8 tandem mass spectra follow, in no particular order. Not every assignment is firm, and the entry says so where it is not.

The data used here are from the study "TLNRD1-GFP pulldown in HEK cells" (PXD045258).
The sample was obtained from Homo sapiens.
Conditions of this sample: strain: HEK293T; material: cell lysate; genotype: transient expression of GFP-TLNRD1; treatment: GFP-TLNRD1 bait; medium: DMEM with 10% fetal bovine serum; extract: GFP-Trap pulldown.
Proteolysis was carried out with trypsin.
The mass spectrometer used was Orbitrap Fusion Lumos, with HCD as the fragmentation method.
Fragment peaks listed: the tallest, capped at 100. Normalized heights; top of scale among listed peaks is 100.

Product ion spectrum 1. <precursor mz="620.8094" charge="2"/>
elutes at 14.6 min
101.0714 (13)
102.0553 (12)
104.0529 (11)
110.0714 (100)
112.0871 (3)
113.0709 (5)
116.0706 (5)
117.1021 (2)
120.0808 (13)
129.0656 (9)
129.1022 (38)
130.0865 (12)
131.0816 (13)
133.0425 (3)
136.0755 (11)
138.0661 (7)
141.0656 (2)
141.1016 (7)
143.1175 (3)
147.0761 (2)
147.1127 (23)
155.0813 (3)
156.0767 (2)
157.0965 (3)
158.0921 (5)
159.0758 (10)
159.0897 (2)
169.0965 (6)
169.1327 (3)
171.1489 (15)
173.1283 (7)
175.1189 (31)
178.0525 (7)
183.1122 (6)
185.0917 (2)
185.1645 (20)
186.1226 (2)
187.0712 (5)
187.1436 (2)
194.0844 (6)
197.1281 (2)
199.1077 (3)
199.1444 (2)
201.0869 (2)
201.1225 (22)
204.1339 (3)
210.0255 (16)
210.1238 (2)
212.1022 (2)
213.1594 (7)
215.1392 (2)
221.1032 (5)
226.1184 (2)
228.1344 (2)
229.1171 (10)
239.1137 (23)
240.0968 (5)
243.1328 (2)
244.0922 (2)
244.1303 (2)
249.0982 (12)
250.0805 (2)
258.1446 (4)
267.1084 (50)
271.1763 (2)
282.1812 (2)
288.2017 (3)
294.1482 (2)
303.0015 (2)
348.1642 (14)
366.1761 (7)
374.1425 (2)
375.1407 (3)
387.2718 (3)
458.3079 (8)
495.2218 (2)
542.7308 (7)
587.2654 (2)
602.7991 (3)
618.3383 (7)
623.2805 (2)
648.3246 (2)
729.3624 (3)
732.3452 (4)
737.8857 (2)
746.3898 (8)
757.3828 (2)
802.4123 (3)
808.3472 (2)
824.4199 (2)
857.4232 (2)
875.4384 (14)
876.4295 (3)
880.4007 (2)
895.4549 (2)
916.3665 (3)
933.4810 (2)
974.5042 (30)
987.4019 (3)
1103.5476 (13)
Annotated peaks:
- y1, 175.1189
- y2, 288.2017
- y3, 387.2718
- y4, 458.3079
- y6, 618.3383
- y7, 746.3898
- y8, 875.4384
- y9, 974.5042
- y10, 1103.5476
- b2, 267.1084
- b3, 366.1761
- b4, 495.2218
- b5, 623.2805
- y1-NH3, 158.0921
- y2-NH3, 271.1763
- y7-NH3, 729.3624
- y8-H2O, 857.4232
- b2-H2O, 249.0982
- b3-H2O, 348.1642
- a2, 239.1137
- int VL-CO, 185.1645
- int EV-CO, 201.1225
- int VL, 213.1594
- int EV, 229.1171
- immonium Q, 101.0714
- immonium E, 102.0553
- immonium H, 110.0714
- immonium R-NH3, 112.0871
Proposed peptide: HEVEQGCAVLR (0.99)
Calculated monoisotopic mass: 1239.6030 Da
Matched intensity: 54%
Protein's organism: Homo sapiens
Neutral mass: 1239.604 Da
Residues whose order the peaks leave open: G6-C7

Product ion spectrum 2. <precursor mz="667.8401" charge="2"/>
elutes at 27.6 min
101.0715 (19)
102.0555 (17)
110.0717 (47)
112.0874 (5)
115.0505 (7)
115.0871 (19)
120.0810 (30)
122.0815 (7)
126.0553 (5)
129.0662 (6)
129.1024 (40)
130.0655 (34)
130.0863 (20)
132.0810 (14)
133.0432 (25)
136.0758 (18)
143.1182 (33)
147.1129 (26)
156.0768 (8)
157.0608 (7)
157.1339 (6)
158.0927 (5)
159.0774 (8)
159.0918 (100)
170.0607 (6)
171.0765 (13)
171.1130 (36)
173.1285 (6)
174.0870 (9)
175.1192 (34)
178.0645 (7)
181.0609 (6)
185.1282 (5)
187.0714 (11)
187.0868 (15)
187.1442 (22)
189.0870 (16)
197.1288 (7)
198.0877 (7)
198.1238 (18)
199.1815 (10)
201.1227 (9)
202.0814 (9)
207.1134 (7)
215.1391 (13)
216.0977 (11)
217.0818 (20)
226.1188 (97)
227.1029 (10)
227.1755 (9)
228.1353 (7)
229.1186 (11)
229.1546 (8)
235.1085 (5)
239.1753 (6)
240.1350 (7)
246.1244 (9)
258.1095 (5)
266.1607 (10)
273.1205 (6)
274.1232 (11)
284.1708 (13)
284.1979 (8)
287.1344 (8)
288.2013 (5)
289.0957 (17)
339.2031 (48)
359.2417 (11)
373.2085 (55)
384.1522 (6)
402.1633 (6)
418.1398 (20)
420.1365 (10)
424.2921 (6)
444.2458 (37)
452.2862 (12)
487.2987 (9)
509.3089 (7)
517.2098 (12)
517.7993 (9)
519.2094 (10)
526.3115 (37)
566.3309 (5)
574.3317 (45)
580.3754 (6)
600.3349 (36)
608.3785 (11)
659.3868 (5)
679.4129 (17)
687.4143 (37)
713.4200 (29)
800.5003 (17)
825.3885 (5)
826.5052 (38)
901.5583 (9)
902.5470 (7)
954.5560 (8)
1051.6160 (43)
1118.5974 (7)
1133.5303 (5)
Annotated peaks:
- y1, 175.1192
- y2, 288.2013
- y3, 359.2417
- y4, 487.2987
- y5, 574.3317
- y6, 687.4143
- y7, 800.5003
- y10, 1118.5974
- b2, 217.0818
- y1-NH3, 158.0927
- a2, 189.0870
- immonium Q, 101.0715
- immonium E, 102.0555
- immonium R-NH3, 112.0874
- immonium C(cam), 133.0432
Proposed peptide: SEGC[Carbamidomethyl]TLLSQALR (0.90)
Calculated monoisotopic mass: 1333.6660 Da
Matched intensity: 16%
Protein's organism: Homo sapiens
Neutral mass: 1333.666 Da
Residues whose order the peaks leave open: S1-E2, G3-T5

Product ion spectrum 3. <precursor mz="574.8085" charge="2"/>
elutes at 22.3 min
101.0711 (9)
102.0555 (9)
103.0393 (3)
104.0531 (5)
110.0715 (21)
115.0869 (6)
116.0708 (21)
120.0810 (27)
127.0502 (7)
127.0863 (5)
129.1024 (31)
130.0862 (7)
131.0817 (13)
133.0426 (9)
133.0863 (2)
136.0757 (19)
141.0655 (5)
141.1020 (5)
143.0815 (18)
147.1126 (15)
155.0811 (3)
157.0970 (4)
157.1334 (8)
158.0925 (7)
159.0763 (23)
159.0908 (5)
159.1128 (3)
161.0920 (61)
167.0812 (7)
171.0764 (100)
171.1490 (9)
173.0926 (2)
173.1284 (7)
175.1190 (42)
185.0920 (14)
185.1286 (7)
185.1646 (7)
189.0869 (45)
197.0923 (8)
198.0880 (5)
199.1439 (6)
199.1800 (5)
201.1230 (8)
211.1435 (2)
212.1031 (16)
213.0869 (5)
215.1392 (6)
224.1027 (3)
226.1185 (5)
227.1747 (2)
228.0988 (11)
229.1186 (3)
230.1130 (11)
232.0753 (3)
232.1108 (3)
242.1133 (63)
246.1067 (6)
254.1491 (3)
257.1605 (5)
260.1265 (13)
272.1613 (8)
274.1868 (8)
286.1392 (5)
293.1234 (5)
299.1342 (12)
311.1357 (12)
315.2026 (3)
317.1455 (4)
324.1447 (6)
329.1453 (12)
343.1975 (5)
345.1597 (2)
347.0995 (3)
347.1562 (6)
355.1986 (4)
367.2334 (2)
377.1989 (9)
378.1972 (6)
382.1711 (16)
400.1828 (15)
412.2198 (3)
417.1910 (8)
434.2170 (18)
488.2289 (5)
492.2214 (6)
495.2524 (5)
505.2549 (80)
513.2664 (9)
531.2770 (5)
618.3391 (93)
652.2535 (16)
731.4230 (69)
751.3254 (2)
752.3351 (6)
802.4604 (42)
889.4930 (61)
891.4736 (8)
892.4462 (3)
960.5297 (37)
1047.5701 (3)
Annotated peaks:
- y1, 175.1190
- y2, 274.1868
- y3, 434.2170
- y4, 505.2549
- y5, 618.3391
- y6, 731.4230
- y7, 802.4604
- y8, 889.4930
- y9, 960.5297
- y10, 1047.5701
- b2, 189.0869
- b3, 260.1265
- b4, 347.1562
- b6, 531.2770
- y1-NH3, 158.0925
- y2-NH3, 257.1605
- y3-NH3, 417.1910
- y4-NH3, 488.2289
- b2-H2O, 171.0764
- b3-H2O, 242.1133
- b4-H2O, 329.1453
- b5-H2O, 400.1828
- b6-H2O, 513.2664
- a2, 161.0920
- int SA-CO, 131.0817
- int SA-H2O, 141.0655
- int AL-CO, 157.1334
- int SA, 159.0763
- int AL, 185.1286
- int LL-CO, 199.1800
- int ASA-H2O, 212.1031
- int LL, 227.1747
- int SAS-H2O, 228.0988
- int ASA, 230.1130
- int AC[Carbamidomethyl], 232.0753
- int SAS, 246.1067
- int SAL-H2O, 254.1491
- int SAL, 272.1613
- int SASA, 317.1455
- int ASAL, 343.1975
- int LAC[Carbamidomethyl], 345.1597
- immonium C(cam), 133.0426
Proposed peptide: TSASALLAC[Carbamidomethyl]VR (0.99)
Calculated monoisotopic mass: 1147.6019 Da
Matched intensity: 67%
Protein's organism: Homo sapiens
Neutral mass: 1147.602 Da
Residues whose order the peaks leave open: none

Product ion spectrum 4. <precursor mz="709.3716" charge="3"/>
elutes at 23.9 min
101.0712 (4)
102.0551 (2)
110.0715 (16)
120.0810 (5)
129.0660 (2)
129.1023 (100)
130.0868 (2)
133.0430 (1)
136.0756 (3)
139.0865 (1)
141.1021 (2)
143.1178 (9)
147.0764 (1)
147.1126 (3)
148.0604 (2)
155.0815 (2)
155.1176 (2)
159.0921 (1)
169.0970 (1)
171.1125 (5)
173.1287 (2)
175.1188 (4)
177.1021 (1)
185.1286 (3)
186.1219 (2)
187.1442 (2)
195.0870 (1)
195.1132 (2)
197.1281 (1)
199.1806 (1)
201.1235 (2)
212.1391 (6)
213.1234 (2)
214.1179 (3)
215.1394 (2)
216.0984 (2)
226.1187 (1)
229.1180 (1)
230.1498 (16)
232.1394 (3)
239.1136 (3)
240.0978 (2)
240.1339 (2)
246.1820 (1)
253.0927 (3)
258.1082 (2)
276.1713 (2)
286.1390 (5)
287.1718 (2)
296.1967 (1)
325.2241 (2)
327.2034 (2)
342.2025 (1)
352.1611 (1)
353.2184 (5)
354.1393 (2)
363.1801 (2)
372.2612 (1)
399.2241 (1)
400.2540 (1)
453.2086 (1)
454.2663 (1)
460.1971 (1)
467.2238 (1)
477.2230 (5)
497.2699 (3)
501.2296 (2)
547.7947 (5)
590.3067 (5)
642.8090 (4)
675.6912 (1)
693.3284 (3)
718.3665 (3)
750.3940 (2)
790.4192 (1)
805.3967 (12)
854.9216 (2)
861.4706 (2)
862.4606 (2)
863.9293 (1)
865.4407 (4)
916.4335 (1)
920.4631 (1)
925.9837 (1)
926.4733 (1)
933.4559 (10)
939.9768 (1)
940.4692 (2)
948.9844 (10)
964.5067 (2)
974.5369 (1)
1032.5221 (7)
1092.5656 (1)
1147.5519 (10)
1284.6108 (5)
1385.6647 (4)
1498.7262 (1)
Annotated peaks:
- y1, 175.1188
- y2, 232.1394
- y3, 363.1801
- y4, 477.2230
- y4++, 239.1136
- y5, 590.3067
- y6, 718.3665
- y7, 805.3967
- y8, 933.4559
- y9, 1032.5221
- y10, 1147.5519
- y11, 1284.6108
- y11++, 642.8090
- y12, 1385.6647
- y12++, 693.3284
- y13, 1498.7262
- y15++, 863.9293
- y16++, 920.4631
- y17++, 948.9844
- y18+++, 675.6912
- b2, 230.1498
- b3, 287.1718
- b4, 400.2540
- b10++, 547.7947
- y4-NH3, 460.1971
- y8-NH3, 916.4335
- y15-H2O++, 854.9216
- y17-H2O++, 939.9768
- y17-NH3++, 940.4692
- b2-H2O, 212.1391
- b2-NH3, 213.1234
- b5-H2O, 497.2699
- a4, 372.2612
- int GLS[Formyl], 286.1390
- int LS[Formyl]I, 342.2025
- int HDV, 352.1611
- int THD, 354.1393
- int GLS[Formyl]I, 399.2241
- int THDV, 453.2086
- int LTHD, 467.2238
- immonium Q, 101.0712
- immonium H, 110.0715
Proposed peptide: TKGLS[Formyl]ILTHDVQSQLNMGR (0.90)
Calculated monoisotopic mass: 2125.0950 Da
Matched intensity: 44%
Protein's organism: Homo sapiens
Neutral mass: 2125.093 Da
Residues whose order the peaks leave open: S5-I6

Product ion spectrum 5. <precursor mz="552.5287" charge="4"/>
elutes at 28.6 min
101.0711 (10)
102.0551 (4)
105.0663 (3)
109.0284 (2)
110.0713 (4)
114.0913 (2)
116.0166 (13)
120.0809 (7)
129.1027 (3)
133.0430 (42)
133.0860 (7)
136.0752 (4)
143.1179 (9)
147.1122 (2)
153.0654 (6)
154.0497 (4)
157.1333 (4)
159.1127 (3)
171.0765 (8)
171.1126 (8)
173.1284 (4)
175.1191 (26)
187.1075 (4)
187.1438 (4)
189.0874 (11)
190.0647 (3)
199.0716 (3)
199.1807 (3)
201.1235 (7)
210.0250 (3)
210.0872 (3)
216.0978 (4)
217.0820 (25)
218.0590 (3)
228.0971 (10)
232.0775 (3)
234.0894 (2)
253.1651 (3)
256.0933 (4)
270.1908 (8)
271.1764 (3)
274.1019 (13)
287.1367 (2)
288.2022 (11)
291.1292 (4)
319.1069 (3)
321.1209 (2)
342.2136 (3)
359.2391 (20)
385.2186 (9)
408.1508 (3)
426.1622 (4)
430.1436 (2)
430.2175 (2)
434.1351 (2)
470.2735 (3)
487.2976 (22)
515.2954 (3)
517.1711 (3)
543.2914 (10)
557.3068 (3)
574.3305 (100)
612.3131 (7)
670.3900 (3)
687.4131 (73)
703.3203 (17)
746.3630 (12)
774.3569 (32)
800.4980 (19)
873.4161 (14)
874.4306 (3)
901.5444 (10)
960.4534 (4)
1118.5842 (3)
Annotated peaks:
- y1, 175.1191
- y2, 288.2022
- y3, 359.2391
- y4, 487.2976
- y5, 574.3305
- y6, 687.4131
- y7, 800.4980
- y8, 901.5444
- y10, 1118.5842
- b2, 270.1908
- b3, 385.2186
- b5, 543.2914
- b6, 703.3203
- b7, 774.3569
- b8, 873.4161
- b9, 960.4534
- y2-NH3, 271.1764
- y3-NH3, 342.2136
- y4-NH3, 470.2735
- y5-NH3, 557.3068
- y6-NH3, 670.3900
- b2-NH3, 253.1651
- a5, 515.2954
- a7, 746.3630
- int AV-CO, 143.1179
- int VS-CO, 159.1127
- int AV, 171.1126
- int LS-CO, 173.1284
- int VS, 187.1075
- int SE-CO, 189.0874
- int GC[Carbamidomethyl]-CO, 190.0647
- int SE-H2O, 199.0716
- int LS, 201.1235
- int SQ, 216.0978
- int SE, 217.0820
- int GC[Carbamidomethyl], 218.0590
- int N[Deamidated]SA-H2O, 256.0933
- int N[Deamidated]SA, 274.1019
- int SQA, 287.1367
- int SAC[Carbamidomethyl], 319.1069
- int N[Deamidated]SAC[Carbamidomethyl], 434.1351
- immonium Q, 101.0711
- immonium E, 102.0551
- immonium C(cam), 133.0430
Proposed peptide: LRN[Deamidated]SAC[Carbamidomethyl]AVSEGC[Carbamidomethyl]TLLSQALR (0.95)
Calculated monoisotopic mass: 2206.0834 Da
Matched intensity: 81%
Protein's organism: Homo sapiens
Neutral mass: 2206.086 Da
Residues whose order the peaks leave open: L1-R2, S4-A5, G11-C12

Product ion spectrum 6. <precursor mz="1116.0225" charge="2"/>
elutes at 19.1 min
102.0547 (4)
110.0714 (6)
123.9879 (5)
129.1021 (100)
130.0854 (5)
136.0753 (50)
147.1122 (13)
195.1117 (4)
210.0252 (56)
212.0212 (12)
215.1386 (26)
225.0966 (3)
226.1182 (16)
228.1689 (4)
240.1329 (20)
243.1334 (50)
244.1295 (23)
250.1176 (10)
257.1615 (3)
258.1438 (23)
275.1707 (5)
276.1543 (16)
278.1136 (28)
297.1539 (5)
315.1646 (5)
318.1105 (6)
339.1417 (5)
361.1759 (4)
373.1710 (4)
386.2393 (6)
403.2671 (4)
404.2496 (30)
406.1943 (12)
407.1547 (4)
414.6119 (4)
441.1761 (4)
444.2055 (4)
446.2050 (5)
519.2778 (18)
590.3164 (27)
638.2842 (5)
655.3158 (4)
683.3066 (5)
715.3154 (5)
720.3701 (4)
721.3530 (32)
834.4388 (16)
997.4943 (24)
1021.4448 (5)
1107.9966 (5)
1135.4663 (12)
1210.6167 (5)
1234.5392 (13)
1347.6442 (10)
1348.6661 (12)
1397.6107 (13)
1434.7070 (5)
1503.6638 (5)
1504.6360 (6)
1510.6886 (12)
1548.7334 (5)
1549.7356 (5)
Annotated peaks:
- y1, 147.1122
- y2, 276.1543
- y3, 404.2496
- y4, 519.2778
- y5, 590.3164
- y6, 721.3530
- y7, 834.4388
- y8, 997.4943
- y10, 1210.6167
- y12, 1434.7070
- y13, 1548.7334
- b2, 243.1334
- b3, 406.1943
- b5, 683.3066
- b8, 1021.4448
- b9, 1135.4663
- b10, 1234.5392
- b11, 1397.6107
- b12, 1510.6886
- y1-H2O, 129.1021
- y1-NH3, 130.0854
- y2-H2O, 258.1438
- y3-H2O, 386.2393
- a2, 215.1386
- int SH, 225.0966
- int DK, 244.1295
- int YN-CO, 250.1176
- int YN, 278.1136
- int ADK, 315.1646
- int MAD, 318.1105
- int NSH, 339.1417
- int DKQ[Deamidated], 373.1710
- int EYN, 407.1547
- int YNY, 441.1761
- int ADKQ[Deamidated], 444.2055
- int MADK, 446.2050
- immonium E, 102.0547
- immonium H, 110.0714
- immonium Y, 136.0753
- y13 M+1, 1549.7356
Proposed peptide: LEYNYNSHNVYIMADKQ[Deamidated]K (0.50)
Neutral mass: 2230.030 Da

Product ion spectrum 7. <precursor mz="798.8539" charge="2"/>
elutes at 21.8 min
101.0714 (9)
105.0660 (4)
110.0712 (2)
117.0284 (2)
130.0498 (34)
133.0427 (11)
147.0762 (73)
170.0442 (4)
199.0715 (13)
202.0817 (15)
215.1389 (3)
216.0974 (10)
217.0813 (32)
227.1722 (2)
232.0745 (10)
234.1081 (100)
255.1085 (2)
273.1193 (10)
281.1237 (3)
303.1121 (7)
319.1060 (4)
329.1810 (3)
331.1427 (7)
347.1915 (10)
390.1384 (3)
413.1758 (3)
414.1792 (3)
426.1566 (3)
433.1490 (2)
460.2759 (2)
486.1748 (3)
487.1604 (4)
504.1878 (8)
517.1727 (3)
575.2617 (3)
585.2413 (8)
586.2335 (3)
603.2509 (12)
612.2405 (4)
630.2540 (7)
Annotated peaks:
- y1, 147.0762
- y2, 234.1081
- y3, 347.1915
- y4, 460.2759
- b2, 202.0817
- b3, 273.1193
- b4, 433.1490
- b5, 504.1878
- b6, 603.2509
- y1-NH3, 130.0498
- y2-H2O, 216.0974
- y2-NH3, 217.0813
- y3-H2O, 329.1810
- b3-H2O, 255.1085
- b5-H2O, 486.1748
- b5-NH3, 487.1604
- b6-H2O, 585.2413
- b6-NH3, 586.2335
- a6, 575.2617
- int TL, 215.1389
- int AC[Carbamidomethyl], 232.0745
- int AC[Carbamidomethyl]A, 303.1121
- int SAC[Carbamidomethyl], 319.1060
- int C[Carbamidomethyl]AV, 331.1427
- immonium Q, 101.0714
- immonium C(cam), 133.0427
Proposed peptide: NSAC[Carbamidomethyl]AVSEGC[Carbamidomethyl]TLLSQ (0.99)
Calculated monoisotopic mass: 1595.6920 Da
Matched intensity: 87%
Protein's organism: Homo sapiens
Neutral mass: 1595.693 Da
Residues whose order the peaks leave open: N1-S2, S7-T11

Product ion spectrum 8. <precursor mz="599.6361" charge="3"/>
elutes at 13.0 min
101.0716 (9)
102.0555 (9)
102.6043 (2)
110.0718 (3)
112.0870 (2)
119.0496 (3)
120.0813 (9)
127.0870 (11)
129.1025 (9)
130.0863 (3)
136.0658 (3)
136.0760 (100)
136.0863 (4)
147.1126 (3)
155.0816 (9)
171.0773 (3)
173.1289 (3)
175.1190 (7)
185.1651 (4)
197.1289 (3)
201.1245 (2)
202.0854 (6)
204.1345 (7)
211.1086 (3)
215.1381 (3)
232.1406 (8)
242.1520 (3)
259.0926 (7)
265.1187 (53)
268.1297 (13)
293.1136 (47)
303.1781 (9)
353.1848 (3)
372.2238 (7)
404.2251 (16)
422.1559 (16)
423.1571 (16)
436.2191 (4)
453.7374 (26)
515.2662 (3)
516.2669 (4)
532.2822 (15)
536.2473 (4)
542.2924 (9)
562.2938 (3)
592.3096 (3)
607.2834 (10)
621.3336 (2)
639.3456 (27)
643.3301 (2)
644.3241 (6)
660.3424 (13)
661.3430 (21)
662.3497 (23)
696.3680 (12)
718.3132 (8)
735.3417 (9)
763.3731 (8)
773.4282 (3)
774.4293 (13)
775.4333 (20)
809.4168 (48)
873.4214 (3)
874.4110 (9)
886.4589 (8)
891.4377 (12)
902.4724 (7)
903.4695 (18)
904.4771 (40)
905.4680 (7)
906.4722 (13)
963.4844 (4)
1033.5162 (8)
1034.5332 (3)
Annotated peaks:
- y1, 147.1126
- y2, 204.1345
- y4, 372.2238
- y6, 542.2924
- y7, 639.3456
- y8, 696.3680
- y9, 809.4168
- y10, 906.4722
- y10++, 453.7374
- y11, 963.4844
- y12, 1034.5332
- b7, 592.3096
- b9, 763.3731
- b11, 891.4377
- y1-NH3, 130.0863
- b11-H2O, 873.4214
- b11-NH3, 874.4110
- a2, 129.1025
- int GPP[Oxidation], 268.1297
- int PPGPS, 436.2191
Proposed peptide: VGPPGPSGNAGPP[Oxidation]GPP[Oxidation]GPAGK (0.75)
Neutral mass: 1795.886 Da